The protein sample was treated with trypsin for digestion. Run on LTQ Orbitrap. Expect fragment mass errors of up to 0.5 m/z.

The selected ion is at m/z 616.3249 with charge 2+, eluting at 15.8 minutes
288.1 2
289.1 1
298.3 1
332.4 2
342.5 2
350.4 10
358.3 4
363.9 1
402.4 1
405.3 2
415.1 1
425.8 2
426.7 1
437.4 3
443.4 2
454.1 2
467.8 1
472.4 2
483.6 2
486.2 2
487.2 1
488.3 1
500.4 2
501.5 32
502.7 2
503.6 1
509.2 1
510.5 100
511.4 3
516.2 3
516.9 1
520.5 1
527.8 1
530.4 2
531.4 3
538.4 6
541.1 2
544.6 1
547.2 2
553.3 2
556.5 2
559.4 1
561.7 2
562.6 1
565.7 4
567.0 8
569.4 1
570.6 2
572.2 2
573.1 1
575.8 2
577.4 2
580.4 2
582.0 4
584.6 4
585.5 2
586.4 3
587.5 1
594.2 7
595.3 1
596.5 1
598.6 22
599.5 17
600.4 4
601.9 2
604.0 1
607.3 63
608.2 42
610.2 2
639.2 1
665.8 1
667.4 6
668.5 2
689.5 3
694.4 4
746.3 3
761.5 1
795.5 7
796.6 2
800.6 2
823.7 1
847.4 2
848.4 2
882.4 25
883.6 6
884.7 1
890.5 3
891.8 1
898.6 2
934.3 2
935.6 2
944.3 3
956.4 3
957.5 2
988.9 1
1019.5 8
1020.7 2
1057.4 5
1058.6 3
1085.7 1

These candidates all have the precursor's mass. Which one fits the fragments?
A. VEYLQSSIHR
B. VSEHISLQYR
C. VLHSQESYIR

Answer: C
The b and y ion matches total 5 for A, 2 for B and 15 for C.

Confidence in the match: near certain, 99%
Assigned peaks: 288.1 y2, 538.4 y4, 667.4 y5, 795.5 y6, 882.4 y7, 1019.5 y8, 510.5 y8++, 350.4 b3, 437.4 b4, 694.4 b6, 501.5 y8-H2O++, 607.3 precursor-H2O++, 668.5 y5 13C, 796.6 y6 13C, 1020.7 y8 13C